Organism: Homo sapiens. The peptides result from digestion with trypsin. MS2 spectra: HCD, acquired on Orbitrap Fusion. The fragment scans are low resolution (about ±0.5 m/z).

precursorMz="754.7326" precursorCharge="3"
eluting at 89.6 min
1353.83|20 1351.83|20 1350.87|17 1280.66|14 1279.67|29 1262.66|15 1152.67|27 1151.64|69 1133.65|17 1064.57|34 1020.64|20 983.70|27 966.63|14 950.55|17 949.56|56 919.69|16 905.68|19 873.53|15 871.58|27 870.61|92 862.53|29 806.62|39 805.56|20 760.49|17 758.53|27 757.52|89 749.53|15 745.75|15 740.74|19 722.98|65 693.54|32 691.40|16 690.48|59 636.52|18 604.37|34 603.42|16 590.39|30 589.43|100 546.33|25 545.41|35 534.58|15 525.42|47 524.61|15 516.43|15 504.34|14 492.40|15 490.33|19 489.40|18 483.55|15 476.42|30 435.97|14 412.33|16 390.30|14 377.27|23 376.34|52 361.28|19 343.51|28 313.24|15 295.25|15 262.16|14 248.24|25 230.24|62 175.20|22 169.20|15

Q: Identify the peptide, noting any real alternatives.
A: (tmt)-M(ox)VIPALIQSDSGDSIEVSR (99%)

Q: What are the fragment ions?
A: {"175.20": "y1", "262.16": "y2", "361.28": "y3", "435.97": "b6²⁺", "476.42": "b2", "490.33": "y4", "589.43": "b3", "590.39": "b3 M+1", "603.42": "y5", "690.48": "y6", "691.40": "y6 M+1", "757.52": "b5", "758.53": "b5 M+1", "805.56": "y7", "862.53": "y8", "870.61": "b6", "871.58": "b6 M+1", "949.56": "y9", "950.55": "y9 M+1", "983.70": "b7", "1064.57": "y10", "1151.64": "y11", "1152.67": "y11 M+1", "1262.66": "y12-NH3", "1279.67": "y12", "1280.66": "y12 M+1"}

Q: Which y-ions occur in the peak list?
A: y1, y2, y3, y4, y5, y6, y7, y8, y9, y10, y11 and y12.

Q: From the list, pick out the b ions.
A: b2, b3, b5, b6 and b7.

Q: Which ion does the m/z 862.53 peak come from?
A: m/z 862.53 is y8: the last 8 residues (GDSIEVSR), charge 1+.